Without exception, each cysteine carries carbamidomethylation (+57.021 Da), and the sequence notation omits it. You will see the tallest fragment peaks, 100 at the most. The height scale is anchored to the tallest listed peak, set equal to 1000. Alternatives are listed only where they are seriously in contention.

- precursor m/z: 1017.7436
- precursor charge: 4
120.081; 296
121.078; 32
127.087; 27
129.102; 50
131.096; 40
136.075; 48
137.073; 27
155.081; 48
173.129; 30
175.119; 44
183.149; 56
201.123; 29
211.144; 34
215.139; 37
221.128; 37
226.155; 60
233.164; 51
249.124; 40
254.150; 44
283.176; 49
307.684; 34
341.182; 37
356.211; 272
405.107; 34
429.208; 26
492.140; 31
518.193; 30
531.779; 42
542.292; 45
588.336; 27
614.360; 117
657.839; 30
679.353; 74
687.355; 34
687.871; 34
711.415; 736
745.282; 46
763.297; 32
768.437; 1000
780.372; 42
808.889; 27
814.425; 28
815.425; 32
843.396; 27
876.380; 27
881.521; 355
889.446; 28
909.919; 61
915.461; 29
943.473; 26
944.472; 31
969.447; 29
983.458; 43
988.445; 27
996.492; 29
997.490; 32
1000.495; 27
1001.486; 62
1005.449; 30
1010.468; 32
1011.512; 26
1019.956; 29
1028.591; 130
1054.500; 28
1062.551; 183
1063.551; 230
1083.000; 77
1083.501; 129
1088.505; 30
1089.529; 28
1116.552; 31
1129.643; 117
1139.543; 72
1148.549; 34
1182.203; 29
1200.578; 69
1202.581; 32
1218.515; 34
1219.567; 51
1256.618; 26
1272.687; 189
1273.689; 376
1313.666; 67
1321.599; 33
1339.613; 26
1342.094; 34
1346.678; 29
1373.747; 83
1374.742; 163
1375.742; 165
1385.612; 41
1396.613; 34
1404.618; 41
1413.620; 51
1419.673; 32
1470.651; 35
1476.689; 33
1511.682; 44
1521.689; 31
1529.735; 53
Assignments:
y1: 175.119
y6: 614.360
y6(2+): 307.684
y7: 711.415
y7(2+): 356.211
y8: 768.437
y9: 881.521
y10: 1028.591
y11: 1129.643
b5: 429.208
b6: 542.292
b7: 679.353
b10: 996.492
b12: 1200.578
b13: 1313.666
b15: 1529.735
b16(2+): 808.889
b18(2+): 909.919
b19(2+): 983.458
b21(2+): 1083.000
b22(2+): 1139.543
b23(2+): 1219.567
b27(2+): 1413.620
y18-H2O(2+): 943.473
y21-H2O(2+): 1116.552
b17-H2O(2+): 843.396
b20-NH3(2+): 1010.468
b27-H2O(2+): 1404.618
int(PG-CO): 127.087
int(PG): 155.081
int(LS-CO): 173.129
int(LS): 201.123
int(LT): 215.139
int(TF-CO): 221.128
int(TF): 249.124
int(CED): 405.107
int(CEDS): 492.140
int(LCED): 518.193
Imm-F: 120.081
Imm-Y: 136.075
b10+i: 997.490
b21(2+)+i: 1083.501
Match: TGAQAIHPGYGFLSESSDFAQLCEDSGLTFIGPPASAIR
Confidence in the match: 99%
Not ruled out: none close
Modified residues: only the fixed ones; Monoisotopic mass: 4066.9371 Da; Backbone bonds with an ion: 21 of 38; Protein match: Methylcrotonoyl-CoA carboxylase subunit alpha, mitochondrial (MCCA, Q42523); Protein positions: 109-147; Species: Arabidopsis thaliana; Precursor neutral mass: 4066.945 Da; Order not fixed by the main ion series: T1-A5, P8-Y10, G11-F12, S14-E15, S17-D18, A20-Q21, E24-G27, P34-I38

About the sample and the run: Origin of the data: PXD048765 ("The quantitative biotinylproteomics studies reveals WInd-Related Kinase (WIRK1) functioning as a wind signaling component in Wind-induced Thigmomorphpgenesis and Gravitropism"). Taxonomy: Arabidopsis thaliana. Experimental condition: material: aerial parts; treatment: wind 4 m/s for 5 min; genotype: MKK1-TurboID transgenic. Mass spectrometer: Orbitrap Fusion Lumos.